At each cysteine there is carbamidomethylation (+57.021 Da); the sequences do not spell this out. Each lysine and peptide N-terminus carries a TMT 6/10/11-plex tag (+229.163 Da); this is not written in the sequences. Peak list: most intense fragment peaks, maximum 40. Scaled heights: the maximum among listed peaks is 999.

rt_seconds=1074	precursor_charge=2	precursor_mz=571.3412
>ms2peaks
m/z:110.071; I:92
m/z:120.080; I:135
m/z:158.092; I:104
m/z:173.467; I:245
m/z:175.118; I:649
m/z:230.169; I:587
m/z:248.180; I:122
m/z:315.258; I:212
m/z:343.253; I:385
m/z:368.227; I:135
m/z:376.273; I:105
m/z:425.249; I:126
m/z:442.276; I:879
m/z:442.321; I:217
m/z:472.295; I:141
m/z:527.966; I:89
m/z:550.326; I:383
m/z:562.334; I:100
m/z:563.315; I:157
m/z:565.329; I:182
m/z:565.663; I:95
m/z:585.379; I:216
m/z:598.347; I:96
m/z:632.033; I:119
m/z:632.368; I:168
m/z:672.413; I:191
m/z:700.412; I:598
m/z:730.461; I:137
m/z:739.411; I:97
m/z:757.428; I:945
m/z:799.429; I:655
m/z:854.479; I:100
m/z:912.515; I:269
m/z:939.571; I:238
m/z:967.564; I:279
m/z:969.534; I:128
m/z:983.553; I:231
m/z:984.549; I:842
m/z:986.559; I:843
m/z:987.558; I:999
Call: IVEEGPLR
P(correct): 98%
Close rivals: none
PTMs: only the fixed ones
Precursor error: -2.4 ppm
Matched intensity: 53%
Cleavages seen: 6 of 7
Organism: Chaetomium thermophilum
Measured neutral mass: 1140.668 Da
Residues the ladder does not order: none
Ion assignments: 175.12 = y1, 442.28 = y4, 799.43 = y7, 343.25 = b1, 442.32 = b2, 700.41 = b4, 757.43 = b5, 854.48 = b6, 967.56 = b7, 158.09 = y1-NH3, 368.23 = y3-NH3, 425.25 = y4-NH3, 739.41 = b5-H2O, 315.26 = a1, 672.41 = a4, 939.57 = a7, 562.33 = parent-H2O 2+, 230.17 = intact tag

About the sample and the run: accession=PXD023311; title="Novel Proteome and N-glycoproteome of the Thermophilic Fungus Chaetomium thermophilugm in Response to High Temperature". Organism(s): Thermochaetoides thermophila. Experimental condition: strain: CGMCC 3.17990; material: mycelium; medium: CCM medium; time: 3 days growth; temperature: 30, 50 and 55 °C mixed in one TMT set; fraction: 10. The protease here was trypsin. Spectra were recorded on Q Exactive Plus using HCD fragmentation.